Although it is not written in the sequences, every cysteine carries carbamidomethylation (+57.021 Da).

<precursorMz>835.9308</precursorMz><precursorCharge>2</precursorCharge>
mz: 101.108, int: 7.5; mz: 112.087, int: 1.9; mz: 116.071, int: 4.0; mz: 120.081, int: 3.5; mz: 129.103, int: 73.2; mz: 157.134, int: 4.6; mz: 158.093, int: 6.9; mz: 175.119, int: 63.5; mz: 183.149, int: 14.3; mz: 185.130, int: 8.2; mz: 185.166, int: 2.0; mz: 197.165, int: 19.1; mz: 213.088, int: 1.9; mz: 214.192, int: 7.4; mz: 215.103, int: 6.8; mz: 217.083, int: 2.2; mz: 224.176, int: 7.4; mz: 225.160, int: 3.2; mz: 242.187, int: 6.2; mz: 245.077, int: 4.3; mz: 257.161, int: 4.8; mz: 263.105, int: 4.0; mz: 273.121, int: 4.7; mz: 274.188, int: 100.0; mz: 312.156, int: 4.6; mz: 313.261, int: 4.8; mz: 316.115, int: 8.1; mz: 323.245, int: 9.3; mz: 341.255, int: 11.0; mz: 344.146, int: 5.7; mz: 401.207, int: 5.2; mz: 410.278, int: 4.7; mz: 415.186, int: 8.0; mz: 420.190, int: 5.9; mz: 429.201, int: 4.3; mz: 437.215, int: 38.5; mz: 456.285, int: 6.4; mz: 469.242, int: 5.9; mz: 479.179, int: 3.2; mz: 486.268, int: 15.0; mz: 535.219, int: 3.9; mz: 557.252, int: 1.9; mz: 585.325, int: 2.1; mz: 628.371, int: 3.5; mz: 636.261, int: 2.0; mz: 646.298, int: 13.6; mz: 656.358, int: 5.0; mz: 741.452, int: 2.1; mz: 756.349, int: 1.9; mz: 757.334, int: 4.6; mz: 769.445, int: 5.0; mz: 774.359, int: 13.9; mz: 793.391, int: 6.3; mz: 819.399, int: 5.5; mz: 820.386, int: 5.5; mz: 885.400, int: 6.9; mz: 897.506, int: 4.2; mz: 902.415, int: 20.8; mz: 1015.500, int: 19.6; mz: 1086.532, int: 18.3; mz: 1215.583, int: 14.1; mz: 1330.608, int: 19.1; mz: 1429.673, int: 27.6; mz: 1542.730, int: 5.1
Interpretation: KIVDEALQQCPDVR - 0.99
Precursor mass error: +0.8 ppm
Intensity explained: 69%
Bonds covered: 11 of 13
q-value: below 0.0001
From protein: Acetyl-coenzyme A synthetase (acu-5, P16929)
Protein positions: 218-231
Protein's organism: Neurospora crassa
Measured neutral mass: 1669.847 Da
Order not shown by the fragments: K1-I2, P11-D12
Peak identities: 274.188 -> y2; 175.119 -> y1; 1429.673 -> y12; 902.415 -> y7; 1015.500 -> y8; 1330.608 -> y11; 1086.532 -> y9; 486.268 -> y4; 1215.583 -> y10; 774.359 -> y6; 646.298 -> y5; 341.255 -> b3; 323.245 -> b3-H2O; 185.130 -> int AL; 316.115 -> int DEA; 415.186 -> int VDEA; 101.108 -> a1; 224.176 -> b2-H2O; 214.192 -> a2; 158.093 -> y1-NH3; 215.103 -> int VD; 456.285 -> b4; 242.187 -> b2; 469.242 -> y4-NH3; 344.146 -> int VDE; 769.445 -> b7; 656.358 -> b6; 257.161 -> y2-NH3; 313.261 -> a3; 157.134 -> int AL-CO; 312.156 -> int PDV; 757.334 -> y6-NH3; 429.201 -> int DEAL; 245.077 -> int DE; 897.506 -> b8; 628.371 -> a6; 225.160 -> b2-NH3; 217.083 -> int DE-CO; 585.325 -> b5; 741.452 -> a7; 112.087 -> R-NH3 immonium; 756.349 -> y6-H2O; 213.088 -> int PD

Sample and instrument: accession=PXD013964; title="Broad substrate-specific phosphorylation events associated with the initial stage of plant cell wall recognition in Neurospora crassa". Sampled organism(s): Neurospora crassa. Recorded for this sample: strain: FGSC 2489; genotype: wild type; medium: Vogel's salts, pre-grown on 2% sucrose; treatment: D-galacturonic acid + L-rhamnose; dose: 1 mM each; time: 2 minute. Enzymatic digestion was performed using trypsin. The mass spectrometer was Q Exactive.